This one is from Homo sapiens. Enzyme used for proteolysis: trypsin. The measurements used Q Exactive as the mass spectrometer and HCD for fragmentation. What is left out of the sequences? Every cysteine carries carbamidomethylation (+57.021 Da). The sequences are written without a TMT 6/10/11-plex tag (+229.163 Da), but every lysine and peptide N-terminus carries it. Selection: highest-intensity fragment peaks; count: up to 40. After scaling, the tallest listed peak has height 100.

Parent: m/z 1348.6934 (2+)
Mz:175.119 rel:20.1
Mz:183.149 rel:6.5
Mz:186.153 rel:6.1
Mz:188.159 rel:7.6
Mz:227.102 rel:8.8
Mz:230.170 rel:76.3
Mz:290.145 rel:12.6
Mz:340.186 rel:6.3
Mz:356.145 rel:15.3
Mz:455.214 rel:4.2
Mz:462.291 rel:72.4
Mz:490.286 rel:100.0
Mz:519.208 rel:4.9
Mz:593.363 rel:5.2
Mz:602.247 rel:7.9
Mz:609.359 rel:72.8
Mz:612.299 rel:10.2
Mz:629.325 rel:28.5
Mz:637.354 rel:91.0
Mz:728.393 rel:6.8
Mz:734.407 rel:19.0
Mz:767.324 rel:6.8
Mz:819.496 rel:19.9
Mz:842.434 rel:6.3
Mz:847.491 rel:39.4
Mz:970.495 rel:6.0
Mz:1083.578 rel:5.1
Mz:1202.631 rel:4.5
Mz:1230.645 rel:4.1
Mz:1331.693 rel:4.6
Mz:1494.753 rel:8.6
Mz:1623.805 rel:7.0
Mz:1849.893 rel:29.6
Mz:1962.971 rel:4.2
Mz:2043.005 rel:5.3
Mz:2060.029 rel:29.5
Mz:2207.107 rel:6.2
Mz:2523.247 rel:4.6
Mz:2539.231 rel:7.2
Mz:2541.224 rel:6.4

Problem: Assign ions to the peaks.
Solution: 175.119 y1; 227.102 internal PE; 230.170 cleaved tag; 290.145 y2; 340.186 internal IPE; 356.145 internal PEE; 455.214 internal PLED; 462.291 a2; 490.286 b2; 519.208 internal PEEY; 609.359 a3; 612.299 y5-NH3; 629.325 y5; 637.354 b3; 728.393 y6; 734.407 b4; 767.324 internal PEEYTF; 819.496 a5; 842.434 y7; 847.491 b5; 970.495 y8; 1083.578 y9; 1202.631 b8; 1230.645 y10; 1331.693 y11; 1494.753 y12; 1623.805 y13; 1849.893 y15; 1962.971 y16; 2043.005 y17-NH3; 2060.029 y17; 2207.107 y18

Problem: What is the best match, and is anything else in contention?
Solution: PYFPIPEEYTFIQNVPLEDR
Confidence: near certain

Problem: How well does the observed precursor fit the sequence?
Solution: The m/z calculates to 1348.6941, so the error is -0.5 ppm.